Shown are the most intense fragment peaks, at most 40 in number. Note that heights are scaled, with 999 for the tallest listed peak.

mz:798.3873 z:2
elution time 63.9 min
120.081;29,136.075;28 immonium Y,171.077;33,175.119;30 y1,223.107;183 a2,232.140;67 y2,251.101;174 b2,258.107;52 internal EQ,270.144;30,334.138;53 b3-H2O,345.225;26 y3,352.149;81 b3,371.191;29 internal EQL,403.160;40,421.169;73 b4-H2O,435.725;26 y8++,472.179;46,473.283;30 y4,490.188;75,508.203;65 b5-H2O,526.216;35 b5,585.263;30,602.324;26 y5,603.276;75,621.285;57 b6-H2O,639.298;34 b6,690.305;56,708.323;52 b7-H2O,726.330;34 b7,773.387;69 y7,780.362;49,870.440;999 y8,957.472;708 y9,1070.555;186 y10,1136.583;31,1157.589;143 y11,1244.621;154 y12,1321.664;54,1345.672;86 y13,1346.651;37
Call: SYTSSLSPGNEQLGR
Assignment confidence: secure
Mods: none
Chemical formula: C66H106N20O26
Precursor error: +0.8 ppm
Explained intensity: 86%
Measured neutral mass: 1594.760 Da
Residues the ladder does not order: S1-Y2, G9-N10

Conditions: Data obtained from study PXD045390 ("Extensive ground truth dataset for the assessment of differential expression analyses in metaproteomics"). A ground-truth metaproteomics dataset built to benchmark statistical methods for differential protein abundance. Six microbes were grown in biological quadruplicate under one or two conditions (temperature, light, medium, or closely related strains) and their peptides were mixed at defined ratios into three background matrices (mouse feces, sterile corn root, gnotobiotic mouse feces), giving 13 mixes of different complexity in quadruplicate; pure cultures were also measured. Proteins were digested with trypsin. Instrument and fragmentation method: Orbitrap Exploris 480, HCD.